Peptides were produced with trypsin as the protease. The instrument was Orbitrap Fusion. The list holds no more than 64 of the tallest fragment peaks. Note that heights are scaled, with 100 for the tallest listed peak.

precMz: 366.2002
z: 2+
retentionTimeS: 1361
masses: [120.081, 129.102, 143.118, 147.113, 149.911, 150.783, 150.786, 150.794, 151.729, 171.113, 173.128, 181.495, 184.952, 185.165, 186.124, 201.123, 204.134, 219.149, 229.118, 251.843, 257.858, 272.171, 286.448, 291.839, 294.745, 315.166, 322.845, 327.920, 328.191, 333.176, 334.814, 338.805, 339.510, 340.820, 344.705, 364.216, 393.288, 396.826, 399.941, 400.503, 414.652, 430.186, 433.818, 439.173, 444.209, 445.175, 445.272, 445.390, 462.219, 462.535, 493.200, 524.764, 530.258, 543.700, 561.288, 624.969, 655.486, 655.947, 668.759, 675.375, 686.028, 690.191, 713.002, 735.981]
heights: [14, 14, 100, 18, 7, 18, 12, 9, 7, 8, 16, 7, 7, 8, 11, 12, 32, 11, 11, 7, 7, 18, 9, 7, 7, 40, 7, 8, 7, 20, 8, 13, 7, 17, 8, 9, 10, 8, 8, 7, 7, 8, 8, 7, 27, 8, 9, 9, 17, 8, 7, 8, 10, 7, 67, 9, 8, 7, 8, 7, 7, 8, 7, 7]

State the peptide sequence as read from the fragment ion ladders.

In neutral form, the 2+ precursor at m/z 366.2002 has a mass of 730.386 Da.

y ladder from the C-terminus, baseline water + proton = 19.018:
y1 147.113: +128.095 = K
y2 204.134: +57.021 = G
y3 333.176: +129.042 = E
y4 462.219: +129.043 = E
y5 561.288: +99.069 = V
Intact peptide (MH+) less the final y ion: 170.11 = a gap that fits A + V, or G + L/I (order open)

These singly charged ions give only part of the sequence: (170.11 Da)VEEGK.

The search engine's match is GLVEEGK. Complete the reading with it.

170.11 = GL (calculated 170.106)
Calculated mass 730.386 Da; observed 730.386 Da.

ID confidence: confident
Ion assignments: 129.10 is y1-H2O; 143.12 is a2; 147.11 is y1; 171.11 is b2; 186.12 is y2-H2O; 204.13 is y2; 315.17 is y3-H2O; 333.18 is y3; 444.21 is y4-H2O; 462.22 is y4; 561.29 is y5